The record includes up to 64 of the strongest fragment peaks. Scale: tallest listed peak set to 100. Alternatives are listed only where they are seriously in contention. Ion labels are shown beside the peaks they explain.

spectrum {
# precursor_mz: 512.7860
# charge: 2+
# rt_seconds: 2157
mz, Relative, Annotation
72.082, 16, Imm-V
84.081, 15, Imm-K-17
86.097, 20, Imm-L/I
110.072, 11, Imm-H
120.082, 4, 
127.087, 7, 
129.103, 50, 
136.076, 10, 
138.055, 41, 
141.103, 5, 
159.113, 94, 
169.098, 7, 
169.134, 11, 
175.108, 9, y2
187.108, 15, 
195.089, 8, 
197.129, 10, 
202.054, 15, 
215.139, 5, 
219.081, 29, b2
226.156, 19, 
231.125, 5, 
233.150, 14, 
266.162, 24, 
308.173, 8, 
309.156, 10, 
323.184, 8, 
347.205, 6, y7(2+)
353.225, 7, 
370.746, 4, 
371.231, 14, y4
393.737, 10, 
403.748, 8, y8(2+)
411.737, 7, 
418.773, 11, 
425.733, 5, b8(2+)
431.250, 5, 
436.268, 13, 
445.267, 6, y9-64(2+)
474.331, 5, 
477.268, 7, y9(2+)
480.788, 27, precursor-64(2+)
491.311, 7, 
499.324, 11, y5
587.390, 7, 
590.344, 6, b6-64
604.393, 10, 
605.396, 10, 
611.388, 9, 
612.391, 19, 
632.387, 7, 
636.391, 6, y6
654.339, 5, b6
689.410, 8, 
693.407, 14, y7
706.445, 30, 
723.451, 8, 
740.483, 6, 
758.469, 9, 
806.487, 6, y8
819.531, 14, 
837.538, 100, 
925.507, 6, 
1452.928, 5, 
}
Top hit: AM(+15.99)LGHKPVGV
Confidence: high
Modified residues: oxidation on M2 | Chemical formula: C45H77N13O12S | Theoretical neutral mass: 1023.5535 Da | Matched intensity: 24% | Bond coverage: 7 of 9 | Species: Homo sapiens | Stretches of unproven order: P7-V8, G9-V10

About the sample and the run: Taxonomy: Homo sapiens. Sample conditions: extract: MHC class I immunoprecipitated peptides. The analysis was done without digesting the sample with a protease. MS instrument: orbitrap.